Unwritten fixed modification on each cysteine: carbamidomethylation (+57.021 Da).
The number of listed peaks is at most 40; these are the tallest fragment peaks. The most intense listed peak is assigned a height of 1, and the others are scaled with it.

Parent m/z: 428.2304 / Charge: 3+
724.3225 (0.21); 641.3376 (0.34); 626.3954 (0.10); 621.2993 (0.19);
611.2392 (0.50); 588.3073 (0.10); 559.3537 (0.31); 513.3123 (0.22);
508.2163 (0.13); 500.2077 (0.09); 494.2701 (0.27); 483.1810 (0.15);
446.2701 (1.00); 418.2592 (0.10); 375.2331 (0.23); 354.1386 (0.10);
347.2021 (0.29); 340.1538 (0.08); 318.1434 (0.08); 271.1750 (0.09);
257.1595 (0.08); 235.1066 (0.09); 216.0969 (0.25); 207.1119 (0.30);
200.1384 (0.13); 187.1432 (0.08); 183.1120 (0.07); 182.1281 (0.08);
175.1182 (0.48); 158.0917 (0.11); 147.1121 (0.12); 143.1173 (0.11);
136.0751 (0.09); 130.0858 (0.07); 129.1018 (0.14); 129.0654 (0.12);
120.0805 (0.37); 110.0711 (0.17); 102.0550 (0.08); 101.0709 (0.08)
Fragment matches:
175.1182 → y1
375.2331 → y3
446.2701 → y4
559.3537 → y5
354.1386 → b3
483.1810 → b4
611.2392 → b5
724.3225 → b6
158.0917 → y1-17
271.1750 → y2-17
101.0709 → immonium Q
102.0550 → immonium E
110.0711 → immonium H
Top hit: TDHEQIIASLR
Probability correct: 99%
Close rivals: -
Modified residues: none | Precursor error: +1.3 ppm | Share of listed intensity explained: 46% | From protein: Si:ch211-243g18.2 (si:ch211-243g18.2, A0A671XZM5) | Location: 181-191 | Organism: Sparus aurata | Measured neutral mass: 1281.669 Da | Residues whose order the peaks leave open: T1-H3, S9-L10

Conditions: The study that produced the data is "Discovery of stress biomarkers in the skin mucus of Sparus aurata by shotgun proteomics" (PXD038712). The origin of the sample is Sparus aurata. Enzyme used for proteolysis: trypsin. MS instrument: Q Exactive.